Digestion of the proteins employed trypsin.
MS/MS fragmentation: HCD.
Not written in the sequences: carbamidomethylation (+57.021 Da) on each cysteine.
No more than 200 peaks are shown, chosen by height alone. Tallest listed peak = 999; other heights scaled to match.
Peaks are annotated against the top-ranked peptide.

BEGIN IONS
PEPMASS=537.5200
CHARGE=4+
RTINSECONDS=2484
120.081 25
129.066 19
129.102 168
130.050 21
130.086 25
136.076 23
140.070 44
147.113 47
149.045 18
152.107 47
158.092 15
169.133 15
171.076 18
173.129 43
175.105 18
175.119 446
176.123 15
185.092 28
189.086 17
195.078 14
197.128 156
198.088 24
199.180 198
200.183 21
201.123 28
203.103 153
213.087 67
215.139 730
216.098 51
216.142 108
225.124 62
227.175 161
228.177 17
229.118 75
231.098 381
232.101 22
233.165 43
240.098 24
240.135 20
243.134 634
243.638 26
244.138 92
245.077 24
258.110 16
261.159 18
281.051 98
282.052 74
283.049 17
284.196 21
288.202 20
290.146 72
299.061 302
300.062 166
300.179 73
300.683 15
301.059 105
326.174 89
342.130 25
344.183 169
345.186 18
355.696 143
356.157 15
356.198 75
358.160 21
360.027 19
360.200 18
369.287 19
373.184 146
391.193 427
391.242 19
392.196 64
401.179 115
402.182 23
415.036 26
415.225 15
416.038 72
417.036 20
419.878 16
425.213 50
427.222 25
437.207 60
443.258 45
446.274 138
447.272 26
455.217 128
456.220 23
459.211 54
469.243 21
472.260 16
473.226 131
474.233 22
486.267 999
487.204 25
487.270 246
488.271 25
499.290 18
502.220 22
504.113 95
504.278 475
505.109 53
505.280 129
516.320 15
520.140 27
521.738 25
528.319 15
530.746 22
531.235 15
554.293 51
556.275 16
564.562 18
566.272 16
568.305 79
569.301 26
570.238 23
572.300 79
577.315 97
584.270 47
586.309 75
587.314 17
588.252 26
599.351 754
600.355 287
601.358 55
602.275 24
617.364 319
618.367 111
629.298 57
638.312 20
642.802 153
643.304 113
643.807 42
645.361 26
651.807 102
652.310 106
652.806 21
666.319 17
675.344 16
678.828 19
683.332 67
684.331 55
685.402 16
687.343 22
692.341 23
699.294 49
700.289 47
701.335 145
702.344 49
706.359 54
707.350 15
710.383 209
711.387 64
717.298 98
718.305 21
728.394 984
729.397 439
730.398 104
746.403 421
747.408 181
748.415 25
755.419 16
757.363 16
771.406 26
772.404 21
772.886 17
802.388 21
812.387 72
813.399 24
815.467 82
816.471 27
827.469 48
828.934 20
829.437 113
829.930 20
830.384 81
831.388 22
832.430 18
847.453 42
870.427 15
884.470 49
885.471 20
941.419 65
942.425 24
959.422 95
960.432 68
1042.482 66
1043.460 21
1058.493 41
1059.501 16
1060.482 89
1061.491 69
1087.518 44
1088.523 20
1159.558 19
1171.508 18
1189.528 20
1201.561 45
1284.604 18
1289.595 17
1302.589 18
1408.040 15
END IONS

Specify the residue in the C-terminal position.
R, that is, arginine.

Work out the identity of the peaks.
175.119 -> y1 +R, 290.146 -> y2 +D, 391.193 -> y3 +T, 504.278 -> y4 +L, 617.364 -> y5 +L, 746.403 -> y6 +E, 243.134 -> b2 +LE, 344.183 -> b3 +T, 473.226 -> b4 +E, 586.309 -> b5 +L, 701.335 -> b6 +D, 830.384 -> b7 +E, 959.422 -> b8 +E, 1087.518 -> b9 +K, 1201.561 -> b10 +N, 651.807 -> b11 2+ +T, 158.092 -> y1-NH3, 373.184 -> y3-H2O, 486.267 -> y4-H2O, 599.351 -> y5-H2O, 300.179 -> y5-H2O 2+, 728.394 -> y6-H2O, 827.469 -> y7-H2O, 828.934 -> y14-H2O 2+, 225.124 -> b2-H2O, 326.174 -> b3-H2O, 455.217 -> b4-H2O, 568.305 -> b5-H2O, 683.332 -> b6-H2O, 941.419 -> b8-H2O, 1284.604 -> b11-H2O, 642.802 -> b11-H2O 2+, 692.341 -> b12-H2O 2+, 870.427 -> b15-NH3 2+, 215.139 -> a2, 802.388 -> a7, 173.129 -> int(TV-CO), 198.088 -> int(NT-H2O), 199.180 -> int(LL-CO), 201.123 -> int(TV), 203.103 -> int(ET-CO), 213.087 -> int(ET-H2O), 216.098 -> int(NT), 227.175 -> int(LL), 229.118 -> int(LD), 231.098 -> int(ET), 245.077 -> int(DE), 358.160 -> int(ELD), 443.258 -> int(KNTV), 459.211 -> int(TELD), 487.204 -> int(ELDE), 176.123 -> y1 13C, 200.183 -> int(LL-CO) 13C, 216.142 -> a2 13C, 228.177 -> int(LL) 13C, 232.101 -> int(ET) 13C, 244.138 -> b2 13C, 300.683 -> y5-H2O 2+ 13C, 345.186 -> b3 13C, 392.196 -> y3 13C, 456.220 -> b4-H2O 13C, 474.233 -> b4 13C, 487.270 -> y4-H2O 13C, 488.271 -> y4-H2O 13C2, 505.280 -> y4 13C, 587.314 -> b5 13C, 600.355 -> y5-H2O 13C, 601.358 -> y5-H2O 13C2, 618.367 -> y5 13C, 643.304 -> b11-H2O 2+ 13C, 643.807 -> b11-H2O 2+ 13C2, 652.310 -> b11 2+ 13C, 652.806 -> b11 2+ 13C2, 684.331 -> b6-H2O 13C, 702.344 -> b6 13C, 729.397 -> y6-H2O 13C, 730.398 -> y6-H2O 13C2, 747.408 -> y6 13C, 748.415 -> y6 13C2, 831.388 -> b7 13C, 942.425 -> b8-H2O 13C, 960.432 -> b8 13C, 1088.523 -> b9 13C

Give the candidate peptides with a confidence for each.
LETELDEEKNTVELLTDR
Conf.: 0.90

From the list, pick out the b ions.
b2, b3, b4, b5, b6, b7, b8, b9, b10 and b11.